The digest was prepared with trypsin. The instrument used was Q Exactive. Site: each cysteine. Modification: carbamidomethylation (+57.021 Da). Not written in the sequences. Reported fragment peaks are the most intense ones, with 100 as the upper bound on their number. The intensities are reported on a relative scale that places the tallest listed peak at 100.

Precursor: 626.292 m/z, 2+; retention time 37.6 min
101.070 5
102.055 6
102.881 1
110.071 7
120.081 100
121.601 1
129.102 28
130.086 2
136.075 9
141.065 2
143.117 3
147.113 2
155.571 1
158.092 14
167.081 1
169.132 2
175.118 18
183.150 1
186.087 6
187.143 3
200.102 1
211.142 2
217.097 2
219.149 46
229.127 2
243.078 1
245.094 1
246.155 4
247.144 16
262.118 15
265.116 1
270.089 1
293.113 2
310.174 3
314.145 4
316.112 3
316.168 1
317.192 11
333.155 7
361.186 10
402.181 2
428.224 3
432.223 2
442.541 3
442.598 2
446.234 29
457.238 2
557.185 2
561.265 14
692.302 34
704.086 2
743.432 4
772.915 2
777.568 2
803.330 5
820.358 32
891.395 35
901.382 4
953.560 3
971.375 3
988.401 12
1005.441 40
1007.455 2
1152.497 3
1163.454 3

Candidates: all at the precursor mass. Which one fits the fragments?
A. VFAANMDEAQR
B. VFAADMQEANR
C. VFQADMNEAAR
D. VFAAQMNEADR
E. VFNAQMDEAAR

VFNAQMDEAAR, option E. Match counts for b and y ions: 4 for A, 4 for B, 9 for C, 6 for D and 13 for E.

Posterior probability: 0.99
Annotation: immonium Q (101.07); immonium E (102.06); immonium F (120.08); y(1)-NH3 (158.09); y(1) (175.12); NA internal (186.09); AQ internal (200.10); a(2) (219.15); y(2)-NH3 (229.13); y(2) (246.16); b(2) (247.14); FN internal (262.12); NAQ internal (314.15); DEA internal (316.11); y(3) (317.19); FNA internal (333.16); b(3) (361.19); y(4)-H2O (428.22); b(4) (432.22); y(4) (446.23); y(5) (561.27); y(6) (692.30); y(7)-NH3 (803.33); y(7) (820.36); y(8) (891.40); y(9) (1005.44); y(10) (1152.50)